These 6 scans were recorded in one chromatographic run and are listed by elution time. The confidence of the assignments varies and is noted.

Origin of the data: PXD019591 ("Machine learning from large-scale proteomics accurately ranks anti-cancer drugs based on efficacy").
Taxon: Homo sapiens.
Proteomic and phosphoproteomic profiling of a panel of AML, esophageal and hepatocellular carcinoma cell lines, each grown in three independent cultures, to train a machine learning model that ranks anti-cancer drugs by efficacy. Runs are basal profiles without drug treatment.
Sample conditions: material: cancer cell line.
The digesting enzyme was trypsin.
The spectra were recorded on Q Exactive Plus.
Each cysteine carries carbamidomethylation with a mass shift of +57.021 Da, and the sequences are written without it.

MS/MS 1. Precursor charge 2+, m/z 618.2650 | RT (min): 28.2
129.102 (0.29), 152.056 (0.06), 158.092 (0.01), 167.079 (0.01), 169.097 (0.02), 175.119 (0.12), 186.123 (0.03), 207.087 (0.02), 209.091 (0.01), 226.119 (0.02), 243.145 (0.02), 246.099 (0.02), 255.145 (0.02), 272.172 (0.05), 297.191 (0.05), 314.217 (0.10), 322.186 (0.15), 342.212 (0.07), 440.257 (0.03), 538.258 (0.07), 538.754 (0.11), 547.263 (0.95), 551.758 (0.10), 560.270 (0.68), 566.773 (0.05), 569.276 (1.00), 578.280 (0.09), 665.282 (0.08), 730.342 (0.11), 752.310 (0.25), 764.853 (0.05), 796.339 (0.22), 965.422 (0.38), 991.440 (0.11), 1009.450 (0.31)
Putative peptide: KGGVS(ph)CGTSFR [uncertain, 55%]; KGGVSCGTS(ph)FR [outside chance, 30%]; KGGVSCGT(ph)SFR [outside chance, 10%]
Localization is not certain.
Species: Homo sapiens
Observed mass: 1234.515 Da
Fragment assignments (first sequence): y1-NH3 at 158.09, b2-NH3 at 169.10, y1 at 175.12, b2 at 186.12, b3-NH3 at 226.12, b3 at 243.15, a4 at 314.22, y2 at 322.19, b4 at 342.21, parent-H3PO4++ at 569.28, y7-H3PO4 at 796.34, y10-H3PO4 at 1009.45

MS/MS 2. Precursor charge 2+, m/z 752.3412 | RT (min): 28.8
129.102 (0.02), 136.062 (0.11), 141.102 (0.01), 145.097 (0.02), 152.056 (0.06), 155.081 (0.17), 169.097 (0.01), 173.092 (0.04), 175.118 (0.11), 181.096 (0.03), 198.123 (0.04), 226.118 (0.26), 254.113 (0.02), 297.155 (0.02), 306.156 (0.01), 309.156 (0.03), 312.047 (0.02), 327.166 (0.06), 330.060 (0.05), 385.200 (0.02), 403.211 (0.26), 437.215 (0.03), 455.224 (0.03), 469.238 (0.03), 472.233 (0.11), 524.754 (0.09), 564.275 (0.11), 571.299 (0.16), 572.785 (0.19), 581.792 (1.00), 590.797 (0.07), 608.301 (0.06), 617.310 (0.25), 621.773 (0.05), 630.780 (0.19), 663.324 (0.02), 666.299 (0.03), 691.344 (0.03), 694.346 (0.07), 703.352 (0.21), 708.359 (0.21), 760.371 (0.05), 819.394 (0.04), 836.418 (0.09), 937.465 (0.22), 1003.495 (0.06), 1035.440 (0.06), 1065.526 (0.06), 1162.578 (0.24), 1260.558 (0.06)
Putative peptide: ATAPQTQHVS(ph)PMR [secure, 99%]
Modifications: phosphorylation on S10
Calculated monoisotopic mass: 1502.6701 Da
Species: Homo sapiens
Observed mass: 1502.668 Da
Order not fixed by the main ion series: A1-T2, P4-Q5, T6-S10
Fragment assignments: int. AP-CO at 141.10, a2 at 145.10, b2-H2O at 155.08, int. AP at 169.10, b2 at 173.09, y1 at 175.12, b3-H2O at 226.12, int. APQ at 297.16, y2 at 306.16, int. PQT-H2O at 309.16, int. PQT at 327.17, y3-H2O at 385.20, y3 at 403.21, int. PQTQ at 455.22, b5 at 469.24, y4-H3PO4 at 472.23, y5-H3PO4 at 571.30, y10-H3PO4++ at 581.79, y11-H3PO4++ at 617.31, y10-H2O++ at 621.77, y10++ at 630.78, y11++ at 666.30, parent-H3PO4++ at 703.35, y6-H3PO4 at 708.36, y7-H3PO4 at 836.42, y8-H3PO4 at 937.47, b10-H3PO4 at 1003.50, y8 at 1035.44, y9-H3PO4 at 1065.53, y10-H3PO4 at 1162.58, y10 at 1260.56

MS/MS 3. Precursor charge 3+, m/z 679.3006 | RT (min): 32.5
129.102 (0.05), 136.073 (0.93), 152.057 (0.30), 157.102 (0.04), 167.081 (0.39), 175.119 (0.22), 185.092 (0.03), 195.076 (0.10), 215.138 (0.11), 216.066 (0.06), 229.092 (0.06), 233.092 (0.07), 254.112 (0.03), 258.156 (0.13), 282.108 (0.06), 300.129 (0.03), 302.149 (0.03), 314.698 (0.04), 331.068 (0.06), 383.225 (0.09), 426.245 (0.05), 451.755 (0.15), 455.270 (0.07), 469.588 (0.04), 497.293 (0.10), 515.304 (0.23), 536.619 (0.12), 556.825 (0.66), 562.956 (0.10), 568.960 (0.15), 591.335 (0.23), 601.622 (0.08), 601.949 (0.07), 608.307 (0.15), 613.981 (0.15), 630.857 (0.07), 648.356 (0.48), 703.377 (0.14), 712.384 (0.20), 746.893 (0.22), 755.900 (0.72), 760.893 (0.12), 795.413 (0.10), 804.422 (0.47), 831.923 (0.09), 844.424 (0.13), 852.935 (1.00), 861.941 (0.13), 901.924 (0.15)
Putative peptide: YS(ph)PSQNS(ph)PIHHIPSRR [probable, 95%]
Modifications: phosphorylation on S2 and phosphorylation on S7
Calculated monoisotopic mass: 2034.8826 Da
Species: Homo sapiens
Observed mass: 2034.880 Da
Order not fixed by the main ion series: Y1-S2, P3-S7, P8-I9, P13-R15
Fragment assignments: Imm-Y at 136.07, int. PS-H2O at 167.08, y1 at 175.12, int. PS at 185.09, b2-H3PO4 at 233.09, y4++ at 258.16, y5++ at 314.70, b2 at 331.07, y6++ at 383.23, y7++ at 451.76, y4-H2O at 497.29, y4 at 515.30, y9++ at 556.83, y10-H3PO4++ at 591.34, y11-H3PO4++ at 648.36, y12-H3PO4++ at 712.38, y13-H3PO4++ at 755.90, y14-H3PO4++ at 804.42

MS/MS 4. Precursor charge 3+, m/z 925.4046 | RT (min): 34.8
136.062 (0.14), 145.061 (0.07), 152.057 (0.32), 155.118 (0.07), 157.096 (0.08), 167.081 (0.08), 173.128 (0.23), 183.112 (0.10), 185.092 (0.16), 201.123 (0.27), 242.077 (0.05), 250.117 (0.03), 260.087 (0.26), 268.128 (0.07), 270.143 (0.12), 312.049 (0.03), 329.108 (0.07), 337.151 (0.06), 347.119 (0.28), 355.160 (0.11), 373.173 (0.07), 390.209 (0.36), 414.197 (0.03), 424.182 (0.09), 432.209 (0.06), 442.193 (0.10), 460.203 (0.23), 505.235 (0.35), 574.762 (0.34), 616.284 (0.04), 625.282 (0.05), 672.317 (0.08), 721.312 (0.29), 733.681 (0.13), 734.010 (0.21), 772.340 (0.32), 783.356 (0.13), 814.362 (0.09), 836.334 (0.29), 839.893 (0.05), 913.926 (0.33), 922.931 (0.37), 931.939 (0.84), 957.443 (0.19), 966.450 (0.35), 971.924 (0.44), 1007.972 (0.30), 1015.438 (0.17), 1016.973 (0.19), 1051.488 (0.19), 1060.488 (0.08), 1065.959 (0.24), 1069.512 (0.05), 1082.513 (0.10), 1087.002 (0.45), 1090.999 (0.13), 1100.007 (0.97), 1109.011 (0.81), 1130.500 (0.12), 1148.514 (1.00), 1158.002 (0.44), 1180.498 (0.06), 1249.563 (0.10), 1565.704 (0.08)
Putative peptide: LSSGDPSTSPS(ph)LSQTTPSKDTDDQSR [favoured, 70%]; LSSGDPSTS(ph)PSLSQTTPSKDTDDQSR [outside chance, 25%]
Localization is not certain.
Species: Homo sapiens
Observed mass: 2773.192 Da
Fragment assignments (first sequence): int. SG at 145.06, int. PS-CO at 157.10, int. PS-H2O at 167.08, a2 at 173.13, b2-H2O at 183.11, int. PS at 185.09, b2 at 201.12, int. SGD-H2O at 242.08, int. SGD at 260.09, b3-H2O at 270.14, int. SSGD at 347.12, int. PSTS at 373.17, y3 at 390.21, a5 at 432.21, b5-H2O at 442.19, b5 at 460.20, y4 at 505.24, y10++ at 574.76, y11-H2O++ at 616.28, y11++ at 625.28, y6 at 721.31, y14++ at 783.36, b9-H2O at 814.36, y7 at 836.33, y15++ at 839.89, y17-H3PO4++ at 922.93, y18-H3PO4++ at 966.45, y17++ at 971.92, y18++ at 1015.44, y19-H3PO4++ at 1016.97, y20-H3PO4++ at 1060.49, y19++ at 1065.96, y21-H3PO4++ at 1109.01, y10-H2O at 1130.50, y10 at 1148.51, y21++ at 1158.00, y11 at 1249.56, y14 at 1565.70

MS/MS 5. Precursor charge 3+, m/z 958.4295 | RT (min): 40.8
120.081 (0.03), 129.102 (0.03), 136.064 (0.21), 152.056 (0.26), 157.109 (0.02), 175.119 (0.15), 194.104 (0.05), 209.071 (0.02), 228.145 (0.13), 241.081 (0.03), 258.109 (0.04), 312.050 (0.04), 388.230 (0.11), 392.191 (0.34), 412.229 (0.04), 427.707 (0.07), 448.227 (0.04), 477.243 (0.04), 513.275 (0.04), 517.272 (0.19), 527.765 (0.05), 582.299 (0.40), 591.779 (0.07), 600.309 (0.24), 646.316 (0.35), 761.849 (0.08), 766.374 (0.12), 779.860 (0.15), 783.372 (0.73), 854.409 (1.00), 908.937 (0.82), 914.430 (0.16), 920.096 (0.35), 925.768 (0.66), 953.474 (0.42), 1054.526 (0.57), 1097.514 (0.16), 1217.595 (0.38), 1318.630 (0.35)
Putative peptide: RAPSTS(ph)PSFEGTQETYTVAHEENVR [uncertain, 55%]; RAPSTSPS(ph)FEGTQETYTVAHEENVR [outside chance, 30%]; RAPSTSPSFEGT(ph)QETYTVAHEENVR [outside chance, 10%]
Localization is not certain.
Species: Homo sapiens
Observed mass: 2872.267 Da
Fragment assignments (first sequence): Imm-F at 120.08, y1-H2O at 157.11, y1 at 175.12, b2 at 228.15, int. QE at 258.11, y3 at 388.23, y6++ at 392.19, b4 at 412.23, y7++ at 427.71, y8++ at 477.24, b5 at 513.28, y4 at 517.27, y9++ at 527.77, b6-H3PO4 at 582.30, y5 at 646.32, b8-H3PO4 at 766.37, b15-H3PO4++ at 779.86, y6 at 783.37, y7 at 854.41, parent-H3PO4+++ at 925.77, y8 at 953.47, y9 at 1054.53, y19++ at 1097.51, y10 at 1217.60, y11 at 1318.63

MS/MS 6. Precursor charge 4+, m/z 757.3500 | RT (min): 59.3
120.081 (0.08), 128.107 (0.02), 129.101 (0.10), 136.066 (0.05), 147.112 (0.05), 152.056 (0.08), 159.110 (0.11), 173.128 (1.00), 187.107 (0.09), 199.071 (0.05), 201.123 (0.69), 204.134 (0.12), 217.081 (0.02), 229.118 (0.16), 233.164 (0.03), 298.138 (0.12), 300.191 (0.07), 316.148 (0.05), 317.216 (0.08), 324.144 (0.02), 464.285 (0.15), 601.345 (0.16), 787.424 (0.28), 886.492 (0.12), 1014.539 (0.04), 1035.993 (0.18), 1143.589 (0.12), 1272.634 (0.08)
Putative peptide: SLVESVSSS(ph)PNKESNEEEQVWHFLGK [uncertain, 45%]; SLVES(ph)VSSSPNKESNEEEQVWHFLGK [outside chance, 20%]; SLVESVS(ph)SSPNKESNEEEQVWHFLGK [outside chance, 20%]; SLVESVSS(ph)SPNKESNEEEQVWHFLGK [outside chance, 10%]
Localization is not certain.
Species: Homo sapiens
Observed mass: 3025.371 Da
Fragment assignments (first sequence): Imm-F at 120.08, y1-H2O at 129.10, y1 at 147.11, a2 at 173.13, y2-NH3 at 187.11, int. ES-H2O at 199.07, b2 at 201.12, y2 at 204.13, int. ES at 217.08, int. VE at 229.12, int. VES-H2O at 298.14, b3 at 300.19, int. VES at 316.15, y3 at 317.22, int. WH at 324.14, y4 at 464.29, y5 at 601.35, y6 at 787.42, y7 at 886.49, y17++ at 1035.99, y9 at 1143.59, y10 at 1272.63